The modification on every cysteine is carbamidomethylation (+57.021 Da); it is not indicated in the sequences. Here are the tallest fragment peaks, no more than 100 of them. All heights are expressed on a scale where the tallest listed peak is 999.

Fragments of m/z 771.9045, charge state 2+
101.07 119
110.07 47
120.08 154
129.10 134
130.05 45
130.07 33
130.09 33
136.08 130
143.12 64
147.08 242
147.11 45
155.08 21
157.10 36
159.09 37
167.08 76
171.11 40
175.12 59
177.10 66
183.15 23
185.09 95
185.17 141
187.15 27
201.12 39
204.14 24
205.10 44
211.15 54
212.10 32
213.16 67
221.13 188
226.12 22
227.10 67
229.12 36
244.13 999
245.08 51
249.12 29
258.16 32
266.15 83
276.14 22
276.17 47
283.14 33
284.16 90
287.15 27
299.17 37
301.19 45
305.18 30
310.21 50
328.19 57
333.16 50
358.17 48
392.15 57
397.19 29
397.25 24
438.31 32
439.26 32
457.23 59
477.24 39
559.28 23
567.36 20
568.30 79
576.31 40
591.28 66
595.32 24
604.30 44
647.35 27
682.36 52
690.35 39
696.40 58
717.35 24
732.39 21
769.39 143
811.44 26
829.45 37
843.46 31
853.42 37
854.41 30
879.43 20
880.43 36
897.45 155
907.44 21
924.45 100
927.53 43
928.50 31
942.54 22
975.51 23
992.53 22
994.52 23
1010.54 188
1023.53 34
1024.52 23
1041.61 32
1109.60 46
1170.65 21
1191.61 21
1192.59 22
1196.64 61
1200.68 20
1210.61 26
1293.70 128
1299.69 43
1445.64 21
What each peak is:
  101.07 imm Q
  120.08 imm F
  130.05 y1-NH3
  147.08 y1
  185.17 a2
  213.16 b2
  226.12 y2-H2O
  227.10 y2-NH3
  244.13 y2
  310.21 internal PLV
  328.19 b3
  358.17 internal LDE
  392.15 internal DEF
  438.31 internal KPLV
  439.26 internal PLVE
  457.23 b4
  568.30 internal PLVEE
  576.31 a5
  604.30 b5
  690.35 b12-NH3^2
  732.39 b6
  811.44 y7
  829.45 b7
  942.54 b8
  1041.61 b9
  1170.65 b10
  1299.69 b11
Top hit: VLDEFKPLVEEPQ
Conf.: 99%
Calculated mass: 1541.7977 Da
Matched intensity: 42%
Protein match: Albumin (ALB, A0A6J2DJK1)
Protein's organism: Zalophus californianus
Precursor neutral mass: 1541.794 Da
Peptide ends: one end was not made by the enzyme
Stretches of unproven order: V1-L2

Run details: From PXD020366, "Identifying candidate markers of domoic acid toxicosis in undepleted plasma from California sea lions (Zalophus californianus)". Taxonomy: Zalophus californianus. Sample details: material: plasma, undepleted. Digestion enzyme: trypsin. The peptides were measured on Orbitrap Fusion Lumos.